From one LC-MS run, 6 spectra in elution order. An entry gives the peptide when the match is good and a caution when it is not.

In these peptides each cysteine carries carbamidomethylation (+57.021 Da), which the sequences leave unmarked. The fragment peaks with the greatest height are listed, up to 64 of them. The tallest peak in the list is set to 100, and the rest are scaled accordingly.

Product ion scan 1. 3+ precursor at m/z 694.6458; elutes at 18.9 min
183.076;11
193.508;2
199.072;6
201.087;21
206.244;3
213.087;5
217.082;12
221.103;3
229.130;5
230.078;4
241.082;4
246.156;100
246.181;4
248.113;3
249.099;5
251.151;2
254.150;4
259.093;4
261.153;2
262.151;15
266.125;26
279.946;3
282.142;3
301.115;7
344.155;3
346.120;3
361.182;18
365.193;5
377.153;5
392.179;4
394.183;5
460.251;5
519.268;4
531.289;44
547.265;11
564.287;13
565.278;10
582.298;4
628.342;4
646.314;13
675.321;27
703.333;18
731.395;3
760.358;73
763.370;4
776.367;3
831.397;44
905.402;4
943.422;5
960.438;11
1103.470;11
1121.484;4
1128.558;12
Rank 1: EAVQHQPDSEEAGGDAVDAR as its M+1 isotope (99%)
Modified residues: none; Theoretical neutral mass: 2079.9094 Da; Backbone bonds with an ion: 12 of 19; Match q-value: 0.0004; Residues whose order the peaks leave open: E1-A2, V3-H5, Q6-D8, S9-E10, A19-R20
Matched peaks:
183.076;11 b2-H2O
193.508;2 unassigned
199.072;6 int. SE-H2O
201.087;21 b2
206.244;3 unassigned
213.087;5 int. PD
217.082;12 int. SE
221.103;3 unassigned
229.130;5 y2-NH3
230.078;4 int. GGD
241.082;4 int. EE-H2O
246.156;100 y2
246.181;4 unassigned
248.113;3 unassigned
249.099;5 unassigned
251.151;2 unassigned
254.150;4 unassigned
259.093;4 int. EE
261.153;2 unassigned
262.151;15 unassigned
266.125;26 int. QH
279.946;3 unassigned
282.142;3 b3-H2O
301.115;7 int. AGGD
344.155;3 y3-NH3
346.120;3 unassigned
361.182;18 y3
365.193;5 int. VQH
377.153;5 unassigned
392.179;4 unassigned
394.183;5 int. QHQ
460.251;5 y4
519.268;4 unassigned
531.289;44 y5
547.265;11 b5-H2O
564.287;13 unassigned
565.278;10 b5
582.298;4 unassigned
628.342;4 unassigned
646.314;13 y6
675.321;27 b6-H2O
703.333;18 y7
731.395;3 unassigned
760.358;73 y8
763.370;4 unassigned
776.367;3 unassigned
831.397;44 y9
905.402;4 b8
943.422;5 unassigned
960.438;11 y10
1103.470;11 b10-H2O
1121.484;4 b10
1128.558;12 unassigned

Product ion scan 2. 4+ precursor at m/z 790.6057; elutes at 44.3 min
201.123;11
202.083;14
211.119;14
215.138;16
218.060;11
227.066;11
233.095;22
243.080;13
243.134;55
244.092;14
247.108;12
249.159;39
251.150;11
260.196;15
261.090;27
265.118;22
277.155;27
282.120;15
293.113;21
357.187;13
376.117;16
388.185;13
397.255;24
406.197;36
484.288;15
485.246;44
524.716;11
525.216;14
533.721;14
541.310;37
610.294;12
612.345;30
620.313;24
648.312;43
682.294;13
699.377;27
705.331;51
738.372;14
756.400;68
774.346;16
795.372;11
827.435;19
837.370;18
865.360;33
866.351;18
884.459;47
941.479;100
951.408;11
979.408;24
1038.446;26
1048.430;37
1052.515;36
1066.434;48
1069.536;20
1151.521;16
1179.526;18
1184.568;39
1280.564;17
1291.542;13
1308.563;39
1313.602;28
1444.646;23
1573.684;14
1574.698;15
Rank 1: AREQYGCNSLEYLEMEDQGGAGSAGSHIK as its M+2 isotope (95%)
Modified residues: only the fixed ones; Theoretical neutral mass: 3156.3877 Da; Backbone bonds with an ion: 24 of 28; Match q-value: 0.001; Residues whose order the peaks leave open: A1-E3, Y12-L13, I28-K29
Matched peaks:
201.123;11 int. SL
202.083;14 int. NS
211.119;14 b2-NH3
215.138;16 int. LE-CO
218.060;11 int. GC
227.066;11 unassigned
233.095;22 int. EM-CO
243.080;13 int. EM-H2O
243.134;55 int. LE
244.092;14 int. DQ
247.108;12 unassigned
249.159;39 int. YL-CO
251.150;11 int. HI
260.196;15 y2
261.090;27 int. EM
265.118;22 int. EY-CO
277.155;27 int. YL
282.120;15 int. GSH
293.113;21 int. EY
357.187;13 b3
376.117;16 int. MED
388.185;13 int. LEY-H2O
397.255;24 y3
406.197;36 int. LEY
484.288;15 y4
485.246;44 b4
524.716;11 b9-H2O(2+)
525.216;14 b9-H2O(2+) M+1
533.721;14 b9(2+)
541.310;37 y5
610.294;12 unassigned
612.345;30 y6
620.313;24 a5
648.312;43 b5
682.294;13 unassigned
699.377;27 y7
705.331;51 b6
738.372;14 unassigned
756.400;68 y8
774.346;16 unassigned
795.372;11 unassigned
827.435;19 y9
837.370;18 y24(3+)
865.360;33 b7
866.351;18 unassigned
884.459;47 y10
941.479;100 y11
951.408;11 a8
979.408;24 b8
1038.446;26 a9
1048.430;37 b9-H2O
1052.515;36 y12-NH3
1066.434;48 b9
1069.536;20 y12
1151.521;16 a10
1179.526;18 b10
1184.568;39 y13
1280.564;17 a11
1291.542;13 b11-NH3
1308.563;39 b11
1313.602;28 y14
1444.646;23 y15
1573.684;14 y16
1574.698;15 y16 M+1

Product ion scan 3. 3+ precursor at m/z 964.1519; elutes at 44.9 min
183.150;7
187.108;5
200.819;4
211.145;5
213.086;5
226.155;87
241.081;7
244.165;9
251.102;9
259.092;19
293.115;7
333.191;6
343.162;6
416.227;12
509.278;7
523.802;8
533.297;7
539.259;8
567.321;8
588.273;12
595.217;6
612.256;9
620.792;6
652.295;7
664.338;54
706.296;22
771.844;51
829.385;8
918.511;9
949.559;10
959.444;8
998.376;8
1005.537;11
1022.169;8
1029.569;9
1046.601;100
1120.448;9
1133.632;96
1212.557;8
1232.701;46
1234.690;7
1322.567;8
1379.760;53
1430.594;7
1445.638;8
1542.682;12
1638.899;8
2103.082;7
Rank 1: TSPKPDAHENSSCVFVSPIFRPSTTK as its M+1 isotope (90%)
Modified residues: only the fixed ones; Theoretical neutral mass: 2888.4127 Da; Backbone bonds with an ion: 9 of 25; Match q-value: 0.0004; Residues whose order the peaks leave open: T1-N10, I19-R21, P22-K26
Matched peaks:
183.150;7 int. PI-CO
187.108;5 int. VS
200.819;4 unassigned
211.145;5 int. PI
213.086;5 int. PD
226.155;87 int. PK
241.081;7 unassigned
244.165;9 unassigned
251.102;9 unassigned
259.092;19 unassigned
293.115;7 unassigned
333.191;6 unassigned
343.162;6 unassigned
416.227;12 unassigned
509.278;7 unassigned
523.802;8 y9(2+)
533.297;7 y5
539.259;8 b10(2+)
567.321;8 y10(2+)
588.273;12 unassigned
595.217;6 unassigned
612.256;9 unassigned
620.792;6 unassigned
652.295;7 unassigned
664.338;54 unassigned
706.296;22 b13(2+)
771.844;51 unassigned
829.385;8 unassigned
918.511;9 unassigned
949.559;10 y8
959.444;8 unassigned
998.376;8 unassigned
1005.537;11 unassigned
1022.169;8 unassigned
1029.569;9 y9-NH3
1046.601;100 y9
1120.448;9 unassigned
1133.632;96 y10
1212.557;8 unassigned
1232.701;46 y11
1234.690;7 unassigned
1322.567;8 unassigned
1379.760;53 y12
1430.594;7 unassigned
1445.638;8 unassigned
1542.682;12 unassigned
1638.899;8 y14
2103.082;7 unassigned

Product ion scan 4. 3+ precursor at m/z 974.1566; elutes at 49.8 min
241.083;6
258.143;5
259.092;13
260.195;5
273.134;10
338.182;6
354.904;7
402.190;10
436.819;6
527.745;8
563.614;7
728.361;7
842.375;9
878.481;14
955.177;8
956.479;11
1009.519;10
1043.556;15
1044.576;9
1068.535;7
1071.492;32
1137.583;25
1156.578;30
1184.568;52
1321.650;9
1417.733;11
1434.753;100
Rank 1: MNRPLDDAASLHYPSIQMAQTGAFKR as its M+2 isotope (90%)
Modified residues: none; Theoretical neutral mass: 2917.4327 Da; Backbone bonds with an ion: 9 of 25; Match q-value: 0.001; Residues whose order the peaks leave open: M1-R3, P4-D7, A8-S10, P14-I16, A19-R26
Matched peaks:
241.083;6 unassigned
258.143;5 unassigned
259.092;13 unassigned
260.195;5 unassigned
273.134;10 unassigned
338.182;6 int. SLH
354.904;7 unassigned
402.190;10 b3
436.819;6 unassigned
527.745;8 b10-NH3(2+)
563.614;7 unassigned
728.361;7 unassigned
842.375;9 b7
878.481;14 y8
955.177;8 unassigned
956.479;11 unassigned
1009.519;10 y9
1043.556;15 unassigned
1044.576;9 unassigned
1068.535;7 unassigned
1071.492;32 b10
1137.583;25 y10
1156.578;30 a11
1184.568;52 b11
1321.650;9 b12
1417.733;11 y13-NH3
1434.753;100 y13

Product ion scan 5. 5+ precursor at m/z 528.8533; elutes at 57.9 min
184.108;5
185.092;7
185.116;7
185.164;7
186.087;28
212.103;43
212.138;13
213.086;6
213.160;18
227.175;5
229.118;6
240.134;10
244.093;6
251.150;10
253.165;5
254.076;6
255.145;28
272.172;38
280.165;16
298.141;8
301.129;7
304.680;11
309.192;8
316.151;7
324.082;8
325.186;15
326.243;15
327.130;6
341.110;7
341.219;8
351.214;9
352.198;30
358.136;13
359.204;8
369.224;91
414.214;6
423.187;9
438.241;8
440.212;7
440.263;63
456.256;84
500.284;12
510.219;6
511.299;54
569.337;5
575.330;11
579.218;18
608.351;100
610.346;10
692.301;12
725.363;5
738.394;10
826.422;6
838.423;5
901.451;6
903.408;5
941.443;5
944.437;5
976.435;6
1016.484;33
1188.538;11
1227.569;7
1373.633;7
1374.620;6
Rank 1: NAGDPNILHYYDPNIDSMPAAPPR as its M+2 isotope (60%); or NAGDPNILHYYDPN[Deamidated]IDSMPAAPPR as its M+1 isotope (15%); or NAGDPN[Deamidated]ILHYYDPNIDSMPAAPPR as its M+1 isotope (10%)
Matched peaks (first sequence):
184.108;5 int. PN-CO
185.092;7 int. DP-CO
185.116;7 y3(2+)
185.164;7 unassigned
186.087;28 b2
212.103;43 int. PN
212.138;13 unassigned
213.086;6 int. DP
213.160;18 unassigned
227.175;5 int. IL
229.118;6 int. ID
240.134;10 int. PAA
244.093;6 int. AGD
251.150;10 int. LH
253.165;5 unassigned
254.076;6 unassigned
255.145;28 y2-NH3
272.172;38 y2
280.165;16 unassigned
298.141;8 int. IDS-H2O
301.129;7 int. HY
304.680;11 y6(2+)
309.192;8 unassigned
316.151;7 int. IDS
324.082;8 unassigned
325.186;15 int. PNI
326.243;15 unassigned
327.130;6 int. DPN
341.110;7 b4-NH3
341.219;8 int. NIL
351.214;9 y3-H2O
352.198;30 y3-NH3
358.136;13 b4
359.204;8 unassigned
369.224;91 y3
414.214;6 int. LHY
423.187;9 unassigned
438.241;8 unassigned
440.212;7 int. DPNI
440.263;63 y4
456.256;84 unassigned
500.284;12 unassigned
510.219;6 unassigned
511.299;54 y5
569.337;5 unassigned
575.330;11 int. PNILH
579.218;18 int. HYYD
608.351;100 y6
610.346;10 unassigned
692.301;12 unassigned
725.363;5 unassigned
738.394;10 int. PNILHY
826.422;6 y8
838.423;5 unassigned
901.451;6 unassigned
903.408;5 unassigned
941.443;5 y9
944.437;5 unassigned
976.435;6 unassigned
1016.484;33 unassigned
1188.538;11 unassigned
1227.569;7 unassigned
1373.633;7 unassigned
1374.620;6 unassigned

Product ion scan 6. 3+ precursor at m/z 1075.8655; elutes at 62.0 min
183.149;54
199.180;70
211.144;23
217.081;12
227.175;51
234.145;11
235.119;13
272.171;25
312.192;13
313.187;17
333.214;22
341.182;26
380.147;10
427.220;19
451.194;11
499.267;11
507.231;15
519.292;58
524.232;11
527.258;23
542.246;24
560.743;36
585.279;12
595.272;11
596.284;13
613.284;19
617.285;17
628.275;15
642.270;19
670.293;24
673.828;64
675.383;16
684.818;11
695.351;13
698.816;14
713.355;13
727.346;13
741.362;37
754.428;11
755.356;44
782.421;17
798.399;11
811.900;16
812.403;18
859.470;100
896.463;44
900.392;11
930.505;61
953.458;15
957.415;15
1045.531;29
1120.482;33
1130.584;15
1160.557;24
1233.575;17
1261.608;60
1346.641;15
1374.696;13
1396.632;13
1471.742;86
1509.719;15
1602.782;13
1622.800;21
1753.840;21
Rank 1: ILYGPTHNPHTDYLMPITDDAPSGVWSVK as its M+1 isotope (99%)
Modified residues: none; Theoretical neutral mass: 3223.5648 Da; Backbone bonds with an ion: 17 of 28; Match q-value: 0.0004; Residues whose order the peaks leave open: Y3-H7, P9-H10, T11-D12, P22-S23, G24-V25, S27-K29
Matched peaks:
183.149;54 int. PI-CO
199.180;70 a2
211.144;23 int. PI
217.081;12 int. TD
227.175;51 b2
234.145;11 unassigned
235.119;13 int. PH
272.171;25 unassigned
312.192;13 int. PIT
313.187;17 unassigned
333.214;22 y3
341.182;26 int. PSGV
380.147;10 int. TDY
427.220;19 int. PITD
451.194;11 int. PHTD
499.267;11 unassigned
507.231;15 unassigned
519.292;58 y4
524.232;11 unassigned
527.258;23 int. PSGVW
542.246;24 int. PITDD
560.743;36 unassigned
585.279;12 unassigned
595.272;11 unassigned
596.284;13 unassigned
613.284;19 int. PITDDA
617.285;17 unassigned
628.275;15 unassigned
642.270;19 unassigned
670.293;24 unassigned
673.828;64 b12(2+)
675.383;16 y6
684.818;11 unassigned
695.351;13 unassigned
698.816;14 unassigned
713.355;13 unassigned
727.346;13 int. PHTDYL
741.362;37 unassigned
754.428;11 a7
755.356;44 b13(2+)
782.421;17 b7
798.399;11 unassigned
811.900;16 b14(2+)
812.403;18 b14(2+) M+1
859.470;100 y8
896.463;44 b8
900.392;11 unassigned
930.505;61 y9
953.458;15 unassigned
957.415;15 unassigned
1045.531;29 y10
1120.482;33 unassigned
1130.584;15 b10
1160.557;24 y11
1233.575;17 unassigned
1261.608;60 y12
1346.641;15 b12
1374.696;13 y13
1396.632;13 unassigned
1471.742;86 y14
1509.719;15 b13
1602.782;13 y15
1622.800;21 b14
1753.840;21 b15

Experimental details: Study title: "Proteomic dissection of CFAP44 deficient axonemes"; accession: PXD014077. This one is from Leishmania mexicana MHOM/GT/2001/U1103. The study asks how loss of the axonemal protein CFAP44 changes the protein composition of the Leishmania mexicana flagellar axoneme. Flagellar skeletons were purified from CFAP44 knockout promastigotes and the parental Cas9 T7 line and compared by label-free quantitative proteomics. Conditions of this sample: strain: MHOM/GT/2001/U1103 Cas9 T7; material: flagellar skeletons (axonemes) of promastigotes; genotype: parental (Cas9 T7); extract: detergent- and salt-insoluble flagellar skeleton fraction. The enzyme used for digestion was trypsin. For these measurements the instrument was Q Exactive and fragmentation was done by HCD.